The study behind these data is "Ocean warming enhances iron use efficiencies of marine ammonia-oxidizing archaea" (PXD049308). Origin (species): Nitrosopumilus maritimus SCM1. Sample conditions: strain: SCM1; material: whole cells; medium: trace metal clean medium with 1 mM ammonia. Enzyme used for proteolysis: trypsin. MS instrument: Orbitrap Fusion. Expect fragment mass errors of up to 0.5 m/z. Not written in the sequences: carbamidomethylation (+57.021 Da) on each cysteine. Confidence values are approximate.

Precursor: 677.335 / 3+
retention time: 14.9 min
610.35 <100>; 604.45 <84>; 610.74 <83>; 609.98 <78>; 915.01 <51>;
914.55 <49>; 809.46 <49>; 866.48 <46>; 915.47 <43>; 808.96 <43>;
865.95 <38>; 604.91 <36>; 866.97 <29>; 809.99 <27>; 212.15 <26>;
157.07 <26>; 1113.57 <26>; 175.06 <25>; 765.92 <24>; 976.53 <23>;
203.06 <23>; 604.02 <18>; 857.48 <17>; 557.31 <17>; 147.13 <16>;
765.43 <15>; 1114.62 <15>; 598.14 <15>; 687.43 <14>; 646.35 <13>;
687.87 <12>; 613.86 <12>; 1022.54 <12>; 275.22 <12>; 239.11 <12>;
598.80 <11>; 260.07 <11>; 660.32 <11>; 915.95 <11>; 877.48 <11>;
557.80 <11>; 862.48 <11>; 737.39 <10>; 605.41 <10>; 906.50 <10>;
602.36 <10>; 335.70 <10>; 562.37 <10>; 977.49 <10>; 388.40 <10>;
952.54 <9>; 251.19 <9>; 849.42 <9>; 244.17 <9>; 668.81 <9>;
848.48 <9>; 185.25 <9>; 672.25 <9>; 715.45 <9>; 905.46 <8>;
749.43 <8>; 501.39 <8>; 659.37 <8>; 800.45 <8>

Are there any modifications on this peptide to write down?
No, there is none to report.

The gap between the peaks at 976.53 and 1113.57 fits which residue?
The gap is 137.04, which matches histidine (H), residue mass 137.06.

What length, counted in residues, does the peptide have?
The peptide is 18 residues long.

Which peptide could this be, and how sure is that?
1. SDPNSGVFIHNTDEEIKK - firm

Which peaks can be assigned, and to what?
147.13,y1
175.06,a2
203.06,b2
275.22,y2
388.40,y3
501.39,b5
557.31,y9++
610.35,y16+++
613.86,y10++
646.35,y5
687.43,y11++
737.39,y12++
765.43,y13++
808.96,y14++
862.48,y7
865.95,y15++
914.55,y16++
976.53,y8
977.49,y8 M+1
1113.57,y9
1114.62,y9 M+1

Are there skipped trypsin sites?
After K17; 1 in total.

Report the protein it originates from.
Tyrosine--tRNA ligase (Nmar_1751, A9A2X0), residues 232 to 249.

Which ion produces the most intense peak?
m/z 610.35 is assigned as y16+++, that is, the last 16 residues (PNSGVFIHNTDEEIKK), charge 3+.